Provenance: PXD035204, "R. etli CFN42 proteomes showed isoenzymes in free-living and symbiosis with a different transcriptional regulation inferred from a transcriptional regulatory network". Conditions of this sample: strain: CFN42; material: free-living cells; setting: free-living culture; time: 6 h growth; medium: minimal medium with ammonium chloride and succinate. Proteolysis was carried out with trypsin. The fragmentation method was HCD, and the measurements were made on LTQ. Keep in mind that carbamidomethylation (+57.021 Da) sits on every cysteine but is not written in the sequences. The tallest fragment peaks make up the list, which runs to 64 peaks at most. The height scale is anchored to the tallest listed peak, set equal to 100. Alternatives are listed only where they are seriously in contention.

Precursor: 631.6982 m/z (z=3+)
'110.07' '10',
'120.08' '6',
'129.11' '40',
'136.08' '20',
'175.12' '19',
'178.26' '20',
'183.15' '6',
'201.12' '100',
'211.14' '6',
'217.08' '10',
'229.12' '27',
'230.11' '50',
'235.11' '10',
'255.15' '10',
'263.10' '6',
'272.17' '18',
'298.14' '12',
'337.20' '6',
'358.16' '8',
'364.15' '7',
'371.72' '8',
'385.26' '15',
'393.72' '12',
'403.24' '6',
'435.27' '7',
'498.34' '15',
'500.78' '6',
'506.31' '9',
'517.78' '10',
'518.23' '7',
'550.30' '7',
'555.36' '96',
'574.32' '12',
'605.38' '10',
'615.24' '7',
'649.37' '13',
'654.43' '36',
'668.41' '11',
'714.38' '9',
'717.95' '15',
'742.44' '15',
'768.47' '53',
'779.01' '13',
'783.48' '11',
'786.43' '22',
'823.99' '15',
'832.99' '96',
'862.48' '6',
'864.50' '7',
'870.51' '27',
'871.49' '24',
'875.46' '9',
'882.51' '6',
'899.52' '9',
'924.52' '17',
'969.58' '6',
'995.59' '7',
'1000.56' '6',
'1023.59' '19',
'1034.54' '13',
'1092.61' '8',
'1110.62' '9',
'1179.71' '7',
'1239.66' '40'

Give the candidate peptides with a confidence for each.
DLETVRPIVSEVGLLPR 0.99

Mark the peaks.
175.12 (y1) | 183.15 (internal PI-28) | 201.12 (a2) | 211.14 (internal PI) | 217.08 (internal SE) | 229.12 (b2) | 255.15 (y2-17) | 272.17 (y2) | 358.16 (b3) | 385.26 (y3) | 498.34 (y4) | 555.36 (y5) | 654.43 (y6) | 668.41 (y12(2+)) | 714.38 (b6) | 717.95 (y13(2+)) | 768.47 (y14(2+)) | 783.48 (y7) | 823.99 (y15-18(2+)) | 832.99 (y15(2+)) | 870.51 (y8) | 924.52 (b8) | 969.58 (y9) | 995.59 (a9) | 1023.59 (b9) | 1092.61 (b10-18) | 1110.62 (b10) | 1179.71 (y11) | 1239.66 (b11)

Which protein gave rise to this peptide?
Polyribonucleotide nucleotidyltransferase (pnp, Q2KE00), residues 321 to 337.

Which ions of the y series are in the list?
y1, y2, y3, y4, y5, y6, y7, y8, y9, y11, y12, y13, y14 and y15.

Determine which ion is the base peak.
It is a2 at m/z 201.12: the first 2 residues (DL), charge 1+, minus CO.

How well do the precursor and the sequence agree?
A theoretical m/z of 631.6983 puts the error at -0.2 ppm.